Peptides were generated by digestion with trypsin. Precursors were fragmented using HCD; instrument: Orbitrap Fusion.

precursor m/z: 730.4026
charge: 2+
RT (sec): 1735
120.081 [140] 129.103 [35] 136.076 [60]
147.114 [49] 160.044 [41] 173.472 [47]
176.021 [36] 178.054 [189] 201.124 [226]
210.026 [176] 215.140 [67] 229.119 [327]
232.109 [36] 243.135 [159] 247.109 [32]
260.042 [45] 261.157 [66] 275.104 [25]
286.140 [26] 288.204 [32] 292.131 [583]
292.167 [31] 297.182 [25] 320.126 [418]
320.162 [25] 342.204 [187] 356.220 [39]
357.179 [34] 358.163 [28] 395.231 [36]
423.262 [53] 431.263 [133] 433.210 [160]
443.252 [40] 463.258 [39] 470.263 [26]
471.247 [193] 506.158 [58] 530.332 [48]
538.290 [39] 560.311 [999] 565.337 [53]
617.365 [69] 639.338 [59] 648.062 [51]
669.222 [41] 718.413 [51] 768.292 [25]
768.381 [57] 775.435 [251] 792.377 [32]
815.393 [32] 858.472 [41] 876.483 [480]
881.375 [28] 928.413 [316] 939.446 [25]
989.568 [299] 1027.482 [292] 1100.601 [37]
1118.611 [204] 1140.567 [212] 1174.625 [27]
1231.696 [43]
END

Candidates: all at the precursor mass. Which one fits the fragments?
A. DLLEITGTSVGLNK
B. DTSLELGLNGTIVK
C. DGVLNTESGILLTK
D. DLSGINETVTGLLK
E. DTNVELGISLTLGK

DLLEITGTSVGLNK, candidate A.

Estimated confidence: 99%
Matched peaks: 147.114 y1, 261.157 y2, 431.263 y4, 530.332 y5, 617.365 y6, 718.413 y7, 775.435 y8, 876.483 y9, 989.568 y10, 1118.611 y11, 1231.696 y12, 229.119 b2, 342.204 b3, 471.247 b4, 129.103 y1-18, 858.472 y9-18, 1100.601 y11-18, 201.124 a2, 443.252 a4, 356.220 int. LLE